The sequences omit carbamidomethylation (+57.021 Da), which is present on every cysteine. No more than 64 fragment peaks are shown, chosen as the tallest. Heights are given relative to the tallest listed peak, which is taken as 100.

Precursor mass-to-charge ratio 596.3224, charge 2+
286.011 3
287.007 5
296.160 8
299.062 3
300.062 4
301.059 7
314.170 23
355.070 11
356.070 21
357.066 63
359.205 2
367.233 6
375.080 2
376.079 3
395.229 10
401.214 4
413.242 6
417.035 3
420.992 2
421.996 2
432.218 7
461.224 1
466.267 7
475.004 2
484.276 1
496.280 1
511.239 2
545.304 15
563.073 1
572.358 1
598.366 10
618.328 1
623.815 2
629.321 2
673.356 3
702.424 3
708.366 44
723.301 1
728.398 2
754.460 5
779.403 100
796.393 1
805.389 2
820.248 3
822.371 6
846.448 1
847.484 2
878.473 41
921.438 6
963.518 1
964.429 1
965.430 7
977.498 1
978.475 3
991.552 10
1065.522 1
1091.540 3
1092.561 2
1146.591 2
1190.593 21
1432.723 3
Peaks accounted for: 296.16 b3-H2O | 314.17 b3 | 395.23 b4-H2O | 413.24 b4 | 432.22 y3 | 466.27 b5-H2O | 484.28 b5 | 496.28 y8(2+) | 545.30 y4 | 708.37 y5 | 779.40 y6 | 878.47 y7 | 991.55 y8
Best candidate: EALVAYLQER
Est. probability: 99%
Alternative assignments: none found
Modified residues: none; Calculated mass: 1190.6295 Da; Precursor error: +0.6 ppm; Explained intensity: 53%; Bonds covered: 6 of 9; Protein: Histidine--tRNA ligase (hisS, Q9HXJ5); Protein's organism: Pseudomonas aeruginosa; Order not fixed by the main ion series: E1-A2, Q8-R10

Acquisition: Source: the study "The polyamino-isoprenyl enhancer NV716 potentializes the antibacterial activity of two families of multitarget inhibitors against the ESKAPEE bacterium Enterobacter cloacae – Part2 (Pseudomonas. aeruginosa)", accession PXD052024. Material from Pseudomonas aeruginosa BWHPSA046 was analysed. Target proteins of the cyclophostin/cyclipostin analog inhibitor probe CyC32yne were captured from a total lysate of Pseudomonas aeruginosa PAO1 by click-chemistry activity-based protein profiling. Probe-treated lysate was compared with a DMSO control lysate by label-free proteomics. Protein cleavage by trypsin. Data acquired on Q Exactive Plus. Fragments with a clear isotope pattern were recalculated as singly charged ions.